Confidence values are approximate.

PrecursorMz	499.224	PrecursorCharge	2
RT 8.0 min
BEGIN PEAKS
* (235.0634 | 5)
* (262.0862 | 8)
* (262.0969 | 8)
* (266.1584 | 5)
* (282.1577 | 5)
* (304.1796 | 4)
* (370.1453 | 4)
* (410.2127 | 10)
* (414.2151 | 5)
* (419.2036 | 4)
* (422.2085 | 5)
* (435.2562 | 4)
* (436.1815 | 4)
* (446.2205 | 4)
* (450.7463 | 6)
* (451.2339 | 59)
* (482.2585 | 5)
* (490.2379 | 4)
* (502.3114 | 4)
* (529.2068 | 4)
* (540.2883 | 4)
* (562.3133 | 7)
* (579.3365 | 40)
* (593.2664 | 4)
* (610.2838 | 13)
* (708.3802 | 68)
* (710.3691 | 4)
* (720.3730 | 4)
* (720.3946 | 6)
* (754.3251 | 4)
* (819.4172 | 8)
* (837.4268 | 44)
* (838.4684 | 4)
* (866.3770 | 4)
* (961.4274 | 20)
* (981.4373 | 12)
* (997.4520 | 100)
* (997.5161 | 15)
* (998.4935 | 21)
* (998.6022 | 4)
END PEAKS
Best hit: C[Carbamidomethyl]EEKFER
How sure: probable, 95%
Close rivals: none found
Modified residues: carbamidomethylation on C1
Elemental formula: C41H64N12O15S
Matched intensity: 63%
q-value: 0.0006
Observed mass: 996.433 Da
Termini: one end was not made by the enzyme
Fragment annotation: y3 451.2339 | y4 579.3365 | y5 708.3802 | y6 837.4268 | y4-NH3 562.3133 | y6-H2O 819.4172 | y6-H2O^2 410.2127 | a2 262.0862 | prec 997.4520

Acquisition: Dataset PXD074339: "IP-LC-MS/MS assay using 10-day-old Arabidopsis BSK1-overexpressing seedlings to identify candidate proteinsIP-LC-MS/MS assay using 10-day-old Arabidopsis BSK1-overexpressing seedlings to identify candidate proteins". The origin of the sample is Arabidopsis thaliana. Sample details: material: seedlings; time: 10 days; extract: anti-GFP immunoprecipitation. Cleavage enzyme: trypsin. Spectra from timsTOF Pro, fragmentation method CID.